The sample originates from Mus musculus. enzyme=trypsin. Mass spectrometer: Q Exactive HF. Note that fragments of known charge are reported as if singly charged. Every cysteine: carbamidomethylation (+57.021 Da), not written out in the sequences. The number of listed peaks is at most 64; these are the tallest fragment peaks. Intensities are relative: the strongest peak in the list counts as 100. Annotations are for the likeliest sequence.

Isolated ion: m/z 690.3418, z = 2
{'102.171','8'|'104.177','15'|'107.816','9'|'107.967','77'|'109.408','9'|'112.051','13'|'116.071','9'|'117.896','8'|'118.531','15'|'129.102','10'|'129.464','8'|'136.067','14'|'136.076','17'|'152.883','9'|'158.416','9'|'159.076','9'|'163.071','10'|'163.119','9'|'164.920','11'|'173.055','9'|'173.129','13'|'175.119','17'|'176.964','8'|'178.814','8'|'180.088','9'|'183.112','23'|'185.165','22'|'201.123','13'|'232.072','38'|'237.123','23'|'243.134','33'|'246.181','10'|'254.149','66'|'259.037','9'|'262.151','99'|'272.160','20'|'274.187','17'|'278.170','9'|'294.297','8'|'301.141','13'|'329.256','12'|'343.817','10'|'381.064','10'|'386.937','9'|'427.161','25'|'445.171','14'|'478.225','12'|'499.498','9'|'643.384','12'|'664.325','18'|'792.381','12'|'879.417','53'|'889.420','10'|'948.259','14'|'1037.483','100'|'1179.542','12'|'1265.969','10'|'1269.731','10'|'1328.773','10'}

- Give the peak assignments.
  - internal SA, 159.076
- a2+, 173.129
- y1+, 175.119
- b2-H2O+, 183.112
- b2+, 201.123
- b3-H2O+, 254.149
- y2+, 262.151
- b3+, 272.160
- y4+, 478.225
- y6+, 664.325
- y7+, 792.381
- y8+, 879.417
- y10+, 1037.483

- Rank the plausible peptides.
  LSAASASQSVTDSR (prob. 99%)

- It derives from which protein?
  Tubulin monoglutamylase TTLL4 (Ttll4, Q80UG8), residues 1174 to 1187.

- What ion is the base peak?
  The annotation at m/z 1037.483 is y10+, which stands for the last 10 residues (SASQSVTDSR), charge 1+.

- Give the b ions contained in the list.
  b2 and b3.